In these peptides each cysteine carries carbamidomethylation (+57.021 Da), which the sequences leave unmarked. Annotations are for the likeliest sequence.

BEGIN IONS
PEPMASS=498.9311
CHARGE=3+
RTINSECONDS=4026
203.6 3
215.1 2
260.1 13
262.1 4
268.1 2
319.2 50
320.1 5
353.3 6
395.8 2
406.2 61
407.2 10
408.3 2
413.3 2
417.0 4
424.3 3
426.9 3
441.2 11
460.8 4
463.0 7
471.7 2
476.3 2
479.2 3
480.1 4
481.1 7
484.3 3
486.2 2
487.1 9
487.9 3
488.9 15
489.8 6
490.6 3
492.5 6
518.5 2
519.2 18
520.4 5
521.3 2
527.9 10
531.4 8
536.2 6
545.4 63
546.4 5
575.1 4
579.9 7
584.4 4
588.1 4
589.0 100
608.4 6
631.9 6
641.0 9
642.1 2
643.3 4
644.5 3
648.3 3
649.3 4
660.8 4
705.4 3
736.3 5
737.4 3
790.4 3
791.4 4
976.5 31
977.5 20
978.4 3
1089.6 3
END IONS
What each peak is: 262.1 (y2), 319.2 (y3), 406.2 (y4), 519.2 (y5), 260.1 (y5^2), 648.3 (y6), 705.4 (y7), 353.3 (y7^2), 426.9 (y8^2), 484.3 (y9^2), 527.9 (y10^2), 584.4 (y11^2), 641.0 (y12^2), 215.1 (b2), 441.2 (b4), 643.3 (b6), 790.4 (b7), 976.5 (b9), 488.9 (b9^2), 1089.6 (b10), 545.4 (b10^2), 589.0 (b11^2), 660.8 (b13^2), 413.3 (a4), 407.2 (y4 13C), 520.4 (y5 13C), 977.5 (b9 13C)
Rank 1: ITLISDFGEISGSR
Match confidence: 99%
Alternatives: none in contention
Mods: none; Elemental formula: C65H107N17O23; Theoretical neutral mass: 1493.7726 Da; Precursor mass error: -0.7 ppm; Intensity explained: 75%; Order taken from the database: I1-T2

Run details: The proteins underwent trypsin digestion. Fragmentation mode: CID. Fragment masses are of low resolution, good to about 0.5 m/z.